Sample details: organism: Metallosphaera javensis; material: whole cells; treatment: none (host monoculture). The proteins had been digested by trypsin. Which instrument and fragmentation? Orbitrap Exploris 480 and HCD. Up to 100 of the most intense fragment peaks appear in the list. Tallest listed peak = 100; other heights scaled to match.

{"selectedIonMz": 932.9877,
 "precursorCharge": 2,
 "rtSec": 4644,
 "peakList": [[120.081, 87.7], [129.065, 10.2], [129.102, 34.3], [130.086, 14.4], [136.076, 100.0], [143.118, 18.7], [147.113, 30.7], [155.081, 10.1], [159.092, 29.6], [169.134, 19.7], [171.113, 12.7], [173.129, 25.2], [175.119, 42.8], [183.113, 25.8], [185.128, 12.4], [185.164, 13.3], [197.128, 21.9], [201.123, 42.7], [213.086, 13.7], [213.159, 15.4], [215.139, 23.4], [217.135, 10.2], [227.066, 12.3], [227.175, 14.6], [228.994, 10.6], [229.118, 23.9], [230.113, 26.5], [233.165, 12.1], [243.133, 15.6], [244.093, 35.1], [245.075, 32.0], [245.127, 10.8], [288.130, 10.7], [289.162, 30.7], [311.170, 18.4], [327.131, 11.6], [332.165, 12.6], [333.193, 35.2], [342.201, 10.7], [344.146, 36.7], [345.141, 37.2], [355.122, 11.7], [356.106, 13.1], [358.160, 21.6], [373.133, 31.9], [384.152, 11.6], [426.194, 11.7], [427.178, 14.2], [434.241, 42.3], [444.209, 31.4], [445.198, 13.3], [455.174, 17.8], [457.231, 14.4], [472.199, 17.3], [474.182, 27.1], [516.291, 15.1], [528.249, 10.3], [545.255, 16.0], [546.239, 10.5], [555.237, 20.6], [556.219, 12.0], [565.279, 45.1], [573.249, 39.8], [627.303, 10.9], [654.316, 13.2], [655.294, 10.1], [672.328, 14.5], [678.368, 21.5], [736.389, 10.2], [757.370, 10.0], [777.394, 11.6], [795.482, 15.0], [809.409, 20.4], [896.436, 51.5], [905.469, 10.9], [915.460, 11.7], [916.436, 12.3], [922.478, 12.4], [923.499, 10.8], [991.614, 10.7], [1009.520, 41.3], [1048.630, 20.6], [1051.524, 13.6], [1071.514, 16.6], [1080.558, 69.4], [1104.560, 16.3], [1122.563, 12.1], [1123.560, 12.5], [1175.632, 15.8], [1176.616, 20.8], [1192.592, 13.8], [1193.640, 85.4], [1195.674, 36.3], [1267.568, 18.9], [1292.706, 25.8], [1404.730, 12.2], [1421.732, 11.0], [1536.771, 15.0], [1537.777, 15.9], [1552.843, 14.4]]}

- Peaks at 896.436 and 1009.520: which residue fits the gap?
  A difference of 113.084 is observed; it matches leucine or isoleucine (L/I), residue mass 113.084.

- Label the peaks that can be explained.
  129.102: y1-H2O, 130.086: y1-NH3, 147.113: y1, 159.092: W immonium, 173.129: a2, 183.113: b2-H2O, 201.123: b2, 311.170: b3-H2O, 327.131: TQD-H2O internal, 332.165: LSM internal, 333.193: y2, 342.201: EVI internal, 344.146: DEV internal, 345.141: TQD internal, 355.122: QDE-H2O internal, 373.133: QDE internal, 426.194: b4-H2O, 427.178: b4-NH3, 434.241: y3, 444.209: b4, 457.231: DEVI internal, 474.182: TQDE internal, 545.255: a5, 555.237: b5-H2O, 556.219: b5-NH3, 565.279: y4, 573.249: b5, 654.316: b6-H2O, 655.294: b6-NH3, 672.328: b6, 678.368: y5, 809.409: y6, 896.436: y7, 1009.520: y8, 1080.558: y9, 1175.632: y10-H2O, 1176.616: y10-NH3, 1193.640: y10, 1292.706: y11, 1404.730: y12-NH3, 1421.732: y12, 1536.771: y13, 1537.777: y13+i

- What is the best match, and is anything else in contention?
  VTQDEVIALSMIMTWK
Certainty: probable, 90%

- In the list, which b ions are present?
  b2, b4, b5 and b6.

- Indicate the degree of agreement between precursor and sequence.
  The computed m/z is 932.9810; the error is therefore +7.2 ppm.

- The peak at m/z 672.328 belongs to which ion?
  Ion: b6. m/z: 672.328. Corresponds to the first 6 residues (VTQDEV), charge 1+.

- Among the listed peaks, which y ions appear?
  y1, y2, y3, y4, y5, y6, y7, y8, y9, y10, y11, y12 and y13.